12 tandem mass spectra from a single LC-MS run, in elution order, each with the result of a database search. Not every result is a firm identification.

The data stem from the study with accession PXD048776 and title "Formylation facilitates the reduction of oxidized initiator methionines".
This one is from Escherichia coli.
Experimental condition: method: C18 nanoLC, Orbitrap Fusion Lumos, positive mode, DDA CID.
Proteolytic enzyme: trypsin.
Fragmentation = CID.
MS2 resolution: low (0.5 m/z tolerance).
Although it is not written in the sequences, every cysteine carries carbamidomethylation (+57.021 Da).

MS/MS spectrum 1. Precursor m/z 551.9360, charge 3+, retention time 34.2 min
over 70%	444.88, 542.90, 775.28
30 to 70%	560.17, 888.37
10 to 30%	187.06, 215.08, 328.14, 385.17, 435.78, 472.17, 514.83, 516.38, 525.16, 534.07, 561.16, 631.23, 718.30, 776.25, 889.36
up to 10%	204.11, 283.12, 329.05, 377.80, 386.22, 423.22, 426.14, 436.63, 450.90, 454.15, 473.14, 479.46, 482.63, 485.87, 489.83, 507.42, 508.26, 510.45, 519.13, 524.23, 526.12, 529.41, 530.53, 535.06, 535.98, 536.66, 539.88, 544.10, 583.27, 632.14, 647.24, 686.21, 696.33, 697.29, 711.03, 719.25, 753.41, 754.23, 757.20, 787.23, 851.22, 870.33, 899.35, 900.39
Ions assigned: none
Sequence: no reliable match

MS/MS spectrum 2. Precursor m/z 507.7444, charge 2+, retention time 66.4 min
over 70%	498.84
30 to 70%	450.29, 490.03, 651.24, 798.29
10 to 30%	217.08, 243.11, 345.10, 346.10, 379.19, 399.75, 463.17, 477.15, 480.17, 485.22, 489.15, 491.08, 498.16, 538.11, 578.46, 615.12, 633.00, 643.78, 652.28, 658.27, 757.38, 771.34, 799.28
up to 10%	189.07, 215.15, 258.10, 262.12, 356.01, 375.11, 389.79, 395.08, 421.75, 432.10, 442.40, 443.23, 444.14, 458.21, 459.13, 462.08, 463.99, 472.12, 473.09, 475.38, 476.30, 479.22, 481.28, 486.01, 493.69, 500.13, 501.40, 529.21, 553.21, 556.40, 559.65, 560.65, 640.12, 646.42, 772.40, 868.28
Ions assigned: a2 = 189.07, b2 = 217.08, y2 = 262.12, y3 = 375.11, y6^2 = 399.75, y7^2 = 450.29, b4 = 477.15, precursor-H2O^2 = 498.84, y4 = 538.11, b5 = 640.12, y5 = 651.24, y5 iso1 = 652.28, y6 = 798.29, y6 iso1 = 799.28, b7 = 868.28
Sequence: DTFLM[Dioxidation]IDK (prob. 90%)
Mods: dioxidation on M5 | Mass error: +0.3 ppm | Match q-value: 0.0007

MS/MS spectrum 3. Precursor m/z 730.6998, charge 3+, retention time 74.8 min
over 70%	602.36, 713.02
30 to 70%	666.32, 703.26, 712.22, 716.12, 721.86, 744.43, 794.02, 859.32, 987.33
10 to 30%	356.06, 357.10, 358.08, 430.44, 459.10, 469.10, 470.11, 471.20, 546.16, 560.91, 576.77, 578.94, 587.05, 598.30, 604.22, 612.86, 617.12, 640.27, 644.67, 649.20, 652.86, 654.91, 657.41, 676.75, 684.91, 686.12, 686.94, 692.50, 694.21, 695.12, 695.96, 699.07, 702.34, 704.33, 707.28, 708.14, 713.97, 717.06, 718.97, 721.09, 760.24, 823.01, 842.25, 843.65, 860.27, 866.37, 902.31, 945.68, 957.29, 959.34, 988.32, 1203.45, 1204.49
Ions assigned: y5 = 459.10, y6 = 546.16, y13^2 = 602.36, b6 = 604.22, b13^2 = 644.67, y14^2 = 666.32, b7 = 703.26, b7 iso1 = 704.33, y8 or y15^2 = 716.12, y16^2 = 744.43, b8 = 760.24, y17^2 = 794.02, b17^2 = 823.01, b9-NH3 = 842.25, y18^2 = 843.65, b9 = 859.32, b9 iso1 = 860.27, b18^2 = 866.37, y10 = 902.31, y11 = 959.34, b10 = 987.33, b10 iso1 = 988.32, y13 = 1203.45, y13 iso1 = 1204.49
Sequence: NM[Dioxidation]VGAVVGVQPFGGEGLSGTGPK (prob. 85%)
Mods: dioxidation on M2 | Mass error: -0.5 ppm | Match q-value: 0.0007

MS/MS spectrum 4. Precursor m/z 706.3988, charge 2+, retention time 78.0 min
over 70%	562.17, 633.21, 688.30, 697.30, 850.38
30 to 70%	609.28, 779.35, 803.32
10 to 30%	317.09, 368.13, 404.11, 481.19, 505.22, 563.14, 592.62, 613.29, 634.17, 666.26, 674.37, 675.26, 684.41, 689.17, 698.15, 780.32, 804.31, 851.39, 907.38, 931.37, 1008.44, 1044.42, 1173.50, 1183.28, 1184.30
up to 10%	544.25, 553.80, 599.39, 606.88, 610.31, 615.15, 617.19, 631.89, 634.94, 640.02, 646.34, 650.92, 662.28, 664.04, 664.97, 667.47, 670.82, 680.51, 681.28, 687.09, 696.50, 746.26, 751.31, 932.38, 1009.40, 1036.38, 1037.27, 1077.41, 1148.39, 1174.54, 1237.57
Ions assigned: y3 = 317.09, b3 = 368.13, y4 = 404.11, b4 = 481.19, y5 = 505.22, y6-H2O = 544.25, y6 = 562.17, y6 iso1 = 563.14, b5 = 609.28, b5 iso1 = 610.31, y7 = 633.21, y7 iso1 = 634.17, b6 = 666.26, precursor-H2O^2 = 697.30, y8 = 746.26, a7 = 751.31, b7 = 779.35, b7 iso1 = 780.32, y9 = 803.32, y9 iso1 = 804.31, b8 = 850.38, b8 iso1 = 851.39, b9 = 907.38, y10 = 931.37, y10 iso1 = 932.38, b10 = 1008.44, b10 iso1 = 1009.40, y11 = 1044.42, b11-H2O = 1077.41, y12 = 1173.50, y12 iso1 = 1174.54, b13 = 1237.57
Sequence: [Delta:H(2)C(2)]-VIELQGIAGTSAAR (prob. 90%)
Mods: an acetaldehyde adduct on the N-terminus | Mass error: -0.0 ppm | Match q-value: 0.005

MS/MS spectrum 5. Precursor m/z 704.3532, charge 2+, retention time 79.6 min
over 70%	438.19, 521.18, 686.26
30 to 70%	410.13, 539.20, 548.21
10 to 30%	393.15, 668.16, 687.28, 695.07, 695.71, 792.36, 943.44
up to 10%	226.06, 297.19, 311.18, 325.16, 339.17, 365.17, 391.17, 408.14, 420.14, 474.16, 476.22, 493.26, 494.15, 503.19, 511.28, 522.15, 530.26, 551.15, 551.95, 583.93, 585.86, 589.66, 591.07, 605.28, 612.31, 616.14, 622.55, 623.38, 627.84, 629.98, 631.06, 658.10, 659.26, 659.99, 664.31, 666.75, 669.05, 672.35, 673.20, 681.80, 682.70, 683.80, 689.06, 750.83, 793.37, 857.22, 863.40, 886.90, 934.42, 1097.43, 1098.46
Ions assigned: b2 = 311.18, b3 = 474.16, y4-H2O = 476.22, y5 = 551.15, b5 = 616.14, y6 = 664.31, precursor-H2O^2 = 695.07, y8 = 792.36, y8 iso1 = 793.37, b8 = 857.22, y9 = 863.40, y10 = 934.42, y11 = 1097.43, b11 = 1098.46
Sequence: YFM[Dioxidation]AAGAIGALYK (prob. 40%)

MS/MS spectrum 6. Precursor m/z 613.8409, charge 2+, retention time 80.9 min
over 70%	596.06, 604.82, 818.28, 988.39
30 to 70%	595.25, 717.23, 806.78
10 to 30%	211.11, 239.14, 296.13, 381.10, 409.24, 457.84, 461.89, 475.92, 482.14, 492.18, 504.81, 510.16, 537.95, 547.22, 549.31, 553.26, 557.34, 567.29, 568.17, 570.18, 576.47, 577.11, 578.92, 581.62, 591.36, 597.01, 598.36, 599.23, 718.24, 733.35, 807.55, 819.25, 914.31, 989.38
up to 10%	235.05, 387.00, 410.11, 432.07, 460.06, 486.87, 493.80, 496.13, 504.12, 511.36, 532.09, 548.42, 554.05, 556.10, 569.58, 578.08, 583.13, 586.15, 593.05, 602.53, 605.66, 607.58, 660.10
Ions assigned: a2 = 211.11, b2 = 239.14, b3 = 296.13, b4 = 409.24, y4 = 432.07, b5-H2O = 492.18, b5 = 510.16, y5 = 547.22, b6-H2O = 549.31, b6 = 567.29, precursor-H2O^2 = 604.82, y7 = 717.23, y7 iso1 = 718.24, y8 = 818.28, y8 iso1 = 819.25, y10 = 988.39, y10 iso1 = 989.38
Sequence: [Delta:H(2)C(2)]-LVGLTGIDDAAR (prob. 70%)

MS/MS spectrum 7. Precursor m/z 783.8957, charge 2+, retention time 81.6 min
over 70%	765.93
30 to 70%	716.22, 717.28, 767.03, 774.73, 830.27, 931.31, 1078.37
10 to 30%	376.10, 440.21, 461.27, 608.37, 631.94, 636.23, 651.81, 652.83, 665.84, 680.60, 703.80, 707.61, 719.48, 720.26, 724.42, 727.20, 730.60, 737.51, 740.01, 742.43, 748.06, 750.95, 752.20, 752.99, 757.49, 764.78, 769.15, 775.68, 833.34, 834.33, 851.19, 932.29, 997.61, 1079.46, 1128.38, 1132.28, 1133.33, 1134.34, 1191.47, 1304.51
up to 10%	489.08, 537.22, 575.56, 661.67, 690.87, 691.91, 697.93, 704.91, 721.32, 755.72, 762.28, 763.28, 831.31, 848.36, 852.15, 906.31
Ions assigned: b3 = 376.10, b4 = 489.08, b5 = 636.23, y11^2 = 652.83, y6 = 716.22, precursor-H2O^2 = 774.73, y7 = 830.27, y7 iso1 = 831.31, b7-H2O = 833.34, b7-NH3 = 834.33, y8 = 931.31, y8 iso1 = 932.29, y9 = 1078.37, y9 iso1 = 1079.46, y10 = 1191.47, y11 = 1304.51
Sequence: VM[Dioxidation]LLFTNPTDVER (prob. 85%)
Mods: dioxidation on M2 | Mass error: +0.6 ppm | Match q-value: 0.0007

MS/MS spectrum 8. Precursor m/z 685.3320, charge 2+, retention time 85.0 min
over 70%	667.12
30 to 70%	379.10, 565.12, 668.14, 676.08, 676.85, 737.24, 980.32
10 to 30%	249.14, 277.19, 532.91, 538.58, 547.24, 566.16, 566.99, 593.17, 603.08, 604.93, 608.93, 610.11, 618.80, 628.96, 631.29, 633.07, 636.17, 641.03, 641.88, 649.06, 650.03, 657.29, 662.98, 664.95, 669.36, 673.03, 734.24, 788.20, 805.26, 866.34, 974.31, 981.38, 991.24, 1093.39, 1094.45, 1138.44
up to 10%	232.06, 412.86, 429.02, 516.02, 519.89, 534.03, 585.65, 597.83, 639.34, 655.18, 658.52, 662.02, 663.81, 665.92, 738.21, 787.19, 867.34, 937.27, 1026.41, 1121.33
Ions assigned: y2 = 232.06, y3 = 379.10, y9^2 or y4-H2O = 547.24, y4 = 565.12, y4 iso1 = 566.16, b5 = 633.07, y5 = 636.17, precursor-H2O^2 = 676.08, b6 = 734.24, y6 = 737.24, y6 iso1 = 738.21, b7-H2O = 787.19, b7-NH3 = 788.20, b7 = 805.26, y7 = 866.34, y7 iso1 = 867.34, b8-NH3 = 974.31, y8 = 980.32, y8 iso1 = 981.38, b8 = 991.24, y9 = 1093.39, y9 iso1 = 1094.45, b9-NH3 = 1121.33, b9 = 1138.44
Sequence: M[Dioxidation]ILNETAWFGR (prob. 85%)
Mods: dioxidation on M1 | Mass error: -0.1 ppm | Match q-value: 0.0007

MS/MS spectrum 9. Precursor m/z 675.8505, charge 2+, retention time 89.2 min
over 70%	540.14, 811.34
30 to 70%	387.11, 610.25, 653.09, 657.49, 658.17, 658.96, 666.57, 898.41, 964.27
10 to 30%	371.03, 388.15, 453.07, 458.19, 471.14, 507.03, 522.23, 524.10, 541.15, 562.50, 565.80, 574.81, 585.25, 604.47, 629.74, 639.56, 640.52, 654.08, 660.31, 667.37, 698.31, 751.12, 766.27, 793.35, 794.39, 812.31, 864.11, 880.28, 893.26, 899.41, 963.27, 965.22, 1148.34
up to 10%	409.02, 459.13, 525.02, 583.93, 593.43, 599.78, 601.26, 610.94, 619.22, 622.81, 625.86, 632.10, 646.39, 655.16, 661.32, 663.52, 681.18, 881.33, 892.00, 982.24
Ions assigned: y4 = 453.07, b4 = 471.14, y5 = 540.14, y5 iso1 = 541.15, b5 = 585.25, y6 = 653.09, y6 iso1 = 654.08, precursor-H2O^2 = 666.57, b6 = 698.31, y7 = 766.27, b7-H2O = 793.35, b7 = 811.34, b7 iso1 = 812.31, y8 = 880.28, b8 = 898.41, b8 iso1 = 899.41
Sequence: QTQINLLSSM[Dioxidation]AI (prob. 90%)
Mods: dioxidation on M10 | Mass error: +0.3 ppm | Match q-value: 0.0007

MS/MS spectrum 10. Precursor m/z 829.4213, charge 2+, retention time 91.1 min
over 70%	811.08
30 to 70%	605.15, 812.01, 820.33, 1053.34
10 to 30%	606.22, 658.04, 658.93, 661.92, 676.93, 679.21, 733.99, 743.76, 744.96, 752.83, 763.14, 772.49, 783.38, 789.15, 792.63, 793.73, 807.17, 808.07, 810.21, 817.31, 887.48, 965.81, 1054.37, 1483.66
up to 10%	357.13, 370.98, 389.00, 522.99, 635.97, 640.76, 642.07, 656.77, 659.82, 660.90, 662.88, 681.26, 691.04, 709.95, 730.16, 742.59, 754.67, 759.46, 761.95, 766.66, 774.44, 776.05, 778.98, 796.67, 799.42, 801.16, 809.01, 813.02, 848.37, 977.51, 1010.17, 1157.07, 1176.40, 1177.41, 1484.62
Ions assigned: y4 = 605.15, y4 iso1 = 606.22, b7 = 681.26, y5 = 733.99, b8 = 810.21, precursor-H2O^2 = 820.33, y6 = 848.37, b10 = 1053.34, b10 iso1 = 1054.37, y9 = 1176.40, b13 = 1483.66, b13 iso1 = 1484.62
Sequence: [Delta:H(2)C(2)]-LLASAAQENEPFWR (prob. 85%)
Mods: an acetaldehyde adduct on the N-terminus | Mass error: +1.2 ppm | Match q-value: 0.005

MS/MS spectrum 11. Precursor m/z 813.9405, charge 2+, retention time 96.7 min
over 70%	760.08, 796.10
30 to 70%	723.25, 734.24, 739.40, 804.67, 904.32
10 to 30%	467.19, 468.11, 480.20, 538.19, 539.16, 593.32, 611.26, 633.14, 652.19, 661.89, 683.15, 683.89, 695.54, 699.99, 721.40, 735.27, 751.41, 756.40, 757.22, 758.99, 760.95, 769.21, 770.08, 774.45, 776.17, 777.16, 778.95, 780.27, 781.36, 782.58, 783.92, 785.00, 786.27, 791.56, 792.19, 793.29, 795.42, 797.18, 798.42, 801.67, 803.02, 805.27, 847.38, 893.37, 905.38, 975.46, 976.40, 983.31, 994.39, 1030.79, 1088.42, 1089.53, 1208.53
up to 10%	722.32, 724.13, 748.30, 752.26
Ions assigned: b4 = 468.11, b5 = 539.16, y5 = 633.14, b6 = 652.19, b7 = 723.25, b7 iso1 = 724.13, y6 = 734.24, y6 iso1 = 735.27, b8 = 780.27, precursor-H2O^2 = 804.67, y7 = 847.38, b9 = 893.37, y8 = 904.32, y8 iso1 = 905.38, y9 = 975.46, b10 = 994.39, y10 = 1088.42, b12 = 1208.53
Sequence: [Delta:H(2)C(2)]-NVDLALAGITITDER (prob. 90%)
Mods: an acetaldehyde adduct on the N-terminus | Mass error: +2.5 ppm | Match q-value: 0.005

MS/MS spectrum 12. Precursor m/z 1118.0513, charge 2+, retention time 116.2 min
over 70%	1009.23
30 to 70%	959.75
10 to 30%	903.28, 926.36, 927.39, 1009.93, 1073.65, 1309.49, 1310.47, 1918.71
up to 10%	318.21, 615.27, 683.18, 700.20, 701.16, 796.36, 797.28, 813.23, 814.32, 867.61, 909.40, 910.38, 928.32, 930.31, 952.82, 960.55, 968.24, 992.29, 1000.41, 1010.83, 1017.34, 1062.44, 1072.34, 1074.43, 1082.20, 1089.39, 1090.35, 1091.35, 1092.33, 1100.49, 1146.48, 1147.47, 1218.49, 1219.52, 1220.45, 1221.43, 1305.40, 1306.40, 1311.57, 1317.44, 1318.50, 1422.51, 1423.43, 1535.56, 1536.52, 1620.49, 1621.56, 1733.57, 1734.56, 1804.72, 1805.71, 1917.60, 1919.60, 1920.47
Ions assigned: y3 = 318.21, y6 = 615.27, b6-NH3 = 683.18, b6 = 700.20, b6 iso1 = 701.16, b7-NH3 = 796.36, b7 = 813.23, b7 iso1 = 814.32, b8-NH3 = 909.40, b8-NH3 iso1 = 910.38, b8 = 926.36, b8 iso1 = 927.39, y9 = 930.31, b9-NH3 = 1072.34, b9 = 1089.39, b9 iso1 = 1090.35, y11 = 1146.48, y11 iso1 = 1147.47, b11 = 1305.40, b11 iso1 = 1306.40, y12 = 1309.49, y12 iso1 = 1310.47, y13 = 1422.51, y14 = 1535.56, b15 = 1733.57, b15 iso1 = 1734.56, b16 = 1804.72
Sequence: IDNEEVLIM[Dioxidation]SESDILAIVEA (prob. 40%)